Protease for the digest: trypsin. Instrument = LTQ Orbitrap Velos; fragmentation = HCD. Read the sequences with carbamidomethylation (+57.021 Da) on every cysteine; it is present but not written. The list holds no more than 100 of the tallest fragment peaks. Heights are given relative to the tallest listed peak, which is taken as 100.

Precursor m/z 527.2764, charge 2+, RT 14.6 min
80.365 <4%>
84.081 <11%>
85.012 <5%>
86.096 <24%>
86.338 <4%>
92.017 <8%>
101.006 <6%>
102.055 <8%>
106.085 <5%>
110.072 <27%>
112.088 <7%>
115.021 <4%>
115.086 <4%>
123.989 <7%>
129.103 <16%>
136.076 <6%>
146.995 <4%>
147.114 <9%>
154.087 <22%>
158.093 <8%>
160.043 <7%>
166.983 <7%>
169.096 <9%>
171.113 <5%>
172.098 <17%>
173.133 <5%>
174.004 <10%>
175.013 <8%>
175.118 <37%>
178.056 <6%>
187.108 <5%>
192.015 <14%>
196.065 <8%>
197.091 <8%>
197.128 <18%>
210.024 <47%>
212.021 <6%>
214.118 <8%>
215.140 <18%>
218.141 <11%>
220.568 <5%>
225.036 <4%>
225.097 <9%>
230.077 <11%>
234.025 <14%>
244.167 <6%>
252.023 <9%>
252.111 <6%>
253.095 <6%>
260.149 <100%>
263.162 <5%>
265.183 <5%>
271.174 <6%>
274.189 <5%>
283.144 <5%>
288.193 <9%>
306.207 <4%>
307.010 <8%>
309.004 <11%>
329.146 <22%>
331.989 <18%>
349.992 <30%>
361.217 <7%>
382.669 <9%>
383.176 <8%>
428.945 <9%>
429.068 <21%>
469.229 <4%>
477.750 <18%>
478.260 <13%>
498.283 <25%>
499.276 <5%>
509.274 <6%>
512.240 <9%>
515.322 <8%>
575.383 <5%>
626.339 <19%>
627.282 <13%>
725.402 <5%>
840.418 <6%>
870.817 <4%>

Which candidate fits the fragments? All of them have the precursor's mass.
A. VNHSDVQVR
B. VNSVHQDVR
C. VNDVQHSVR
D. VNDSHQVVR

It is C, VNDVQHSVR. Matched b and y ions per candidate: 5 for A, 5 for B, 10 for C and 7 for D.

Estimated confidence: 0.99
Peak assignments:
- 175.118: y1
- 110.072: immonium H
- 498.283: y4
- 329.146: b3
- 626.339: y5
- 477.750: y8++
- 214.118: b2
- 158.093: y1-NH3
- 197.091: b2-NH3
- 112.088: immonium R-NH3
- 361.217: y3
- 840.418: y7
- 725.402: y6
- 274.189: y2
- 469.229: y8-NH3++